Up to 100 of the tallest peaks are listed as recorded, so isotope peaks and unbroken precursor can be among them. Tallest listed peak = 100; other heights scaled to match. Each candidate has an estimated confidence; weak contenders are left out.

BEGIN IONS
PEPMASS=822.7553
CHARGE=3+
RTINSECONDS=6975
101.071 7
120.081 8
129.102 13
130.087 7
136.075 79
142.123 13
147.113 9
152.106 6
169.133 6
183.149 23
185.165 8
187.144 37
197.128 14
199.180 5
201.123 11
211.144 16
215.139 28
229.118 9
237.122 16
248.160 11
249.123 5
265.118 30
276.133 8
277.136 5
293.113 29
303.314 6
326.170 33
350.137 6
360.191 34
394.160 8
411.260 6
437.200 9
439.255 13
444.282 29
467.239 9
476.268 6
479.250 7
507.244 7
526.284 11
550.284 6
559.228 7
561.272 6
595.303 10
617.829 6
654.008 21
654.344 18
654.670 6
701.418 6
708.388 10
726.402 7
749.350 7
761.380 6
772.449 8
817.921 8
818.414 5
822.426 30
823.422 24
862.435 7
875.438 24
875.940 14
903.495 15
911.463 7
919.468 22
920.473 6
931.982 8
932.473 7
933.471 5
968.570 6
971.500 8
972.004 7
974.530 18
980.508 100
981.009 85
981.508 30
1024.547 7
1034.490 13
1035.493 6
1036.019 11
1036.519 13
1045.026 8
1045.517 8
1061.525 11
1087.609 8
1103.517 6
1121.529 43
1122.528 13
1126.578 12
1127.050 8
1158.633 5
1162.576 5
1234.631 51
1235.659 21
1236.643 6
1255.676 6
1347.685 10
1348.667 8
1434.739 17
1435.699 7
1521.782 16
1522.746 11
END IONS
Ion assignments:
y1 +K 147.11
y2 +T 248.16
y4 +EV 476.27
y7 +EEK 862.44
y8 +G 919.47
y9 +D 1034.49
y10 +S 1121.53
y10(2+) 561.27
y11 +L 1234.63
y12 +I 1347.69
y13 +S 1434.74
y14 +S 1521.78
y14(2+) 761.38
y15(2+) +L 817.92
y16(2+) +D 875.44
y17(2+) +I 931.98
y18(2+) +P 980.51
y19(2+) +E 1045.03
y20(2+) +Y 1126.58
b2 +LT 215.14
b4 +YE 507.24
y1-H2O 129.10
y1-NH3 130.09
y10-H2O 1103.52
y18-H2O(2+) 971.50
y19-H2O(2+) 1036.02
b2-H2O 197.13
b3-H2O 360.19
a2 187.14
a4 479.25
int. PI-CO 183.15
int. LS 201.12
int. PI 211.14
int. ID 229.12
int. TY-CO 237.12
int. TY 265.12
int. YE 293.11
int. PID 326.17
int. TYE 394.16
int. PIDL 439.26
int. PIDLS 526.28
imm. Y 136.08
y16(2+) isotope 875.94
y8 isotope 920.47
y18-H2O(2+) isotope 972.00
y18(2+) isotope 981.01
y18(2+) 2nd isotope 981.51
y9 isotope 1035.49
y19-H2O(2+) isotope 1036.52
y10 isotope 1122.53
Match: LTYEPIDLSSILSDGEEKEVTK [almost certain]
PTMs: none | Monoisotopic mass: 2465.2425 Da | Share of listed intensity explained: 68% | Observed mass: 2465.244 Da

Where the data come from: For digestion, trypsin was used. MS/MS fragmentation: HCD.